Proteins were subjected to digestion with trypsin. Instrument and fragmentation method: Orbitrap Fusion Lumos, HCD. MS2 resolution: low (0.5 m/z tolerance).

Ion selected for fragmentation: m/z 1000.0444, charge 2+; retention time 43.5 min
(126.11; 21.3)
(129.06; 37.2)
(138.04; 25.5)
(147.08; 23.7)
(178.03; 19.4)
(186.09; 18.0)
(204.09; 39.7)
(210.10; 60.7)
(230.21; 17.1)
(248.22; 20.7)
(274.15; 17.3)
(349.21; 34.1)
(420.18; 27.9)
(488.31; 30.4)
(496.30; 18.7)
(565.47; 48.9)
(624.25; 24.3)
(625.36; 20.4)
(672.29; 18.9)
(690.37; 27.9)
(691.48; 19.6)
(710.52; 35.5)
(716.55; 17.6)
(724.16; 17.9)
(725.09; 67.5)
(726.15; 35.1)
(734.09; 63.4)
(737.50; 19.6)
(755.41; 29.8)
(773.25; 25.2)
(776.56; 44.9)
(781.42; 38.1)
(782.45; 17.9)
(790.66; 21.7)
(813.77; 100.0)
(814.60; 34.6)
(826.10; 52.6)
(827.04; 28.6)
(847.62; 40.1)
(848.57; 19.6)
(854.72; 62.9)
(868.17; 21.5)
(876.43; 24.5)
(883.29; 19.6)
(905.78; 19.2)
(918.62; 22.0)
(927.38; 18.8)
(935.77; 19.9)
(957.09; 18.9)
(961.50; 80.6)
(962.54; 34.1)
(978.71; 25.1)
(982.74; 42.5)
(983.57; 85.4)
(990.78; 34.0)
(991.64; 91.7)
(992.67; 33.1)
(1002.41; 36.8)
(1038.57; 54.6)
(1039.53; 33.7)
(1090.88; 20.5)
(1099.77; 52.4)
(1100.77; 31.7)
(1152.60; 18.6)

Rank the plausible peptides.
VRVELLHNPAFCSLATTK
How sure: near certain, 98%
Not ruled out: none found

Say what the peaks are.
y1-H2O 129.06, y1 147.08, y2-H2O 230.21, y2 248.22, y3 349.21, y4 420.18, b10++ 565.47, b12++ 690.37, b6 710.52, b13++ 734.09, b14++ 790.66, b15++ 826.10, b7 847.62, b7 iso1 848.57, b8 961.50, b8 iso1 962.54, prec-H2O++ 990.78, y10 1038.57, y10 iso1 1039.53, y11 1152.60

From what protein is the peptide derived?
Complement C3 (C3, P01024), residues 862 to 879.

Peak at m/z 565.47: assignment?
m/z 565.47 represents b10++, namely the first 10 residues (VRVELLHNPA), charge 2+.

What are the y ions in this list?
y1, y2, y3, y4, y10 and y11.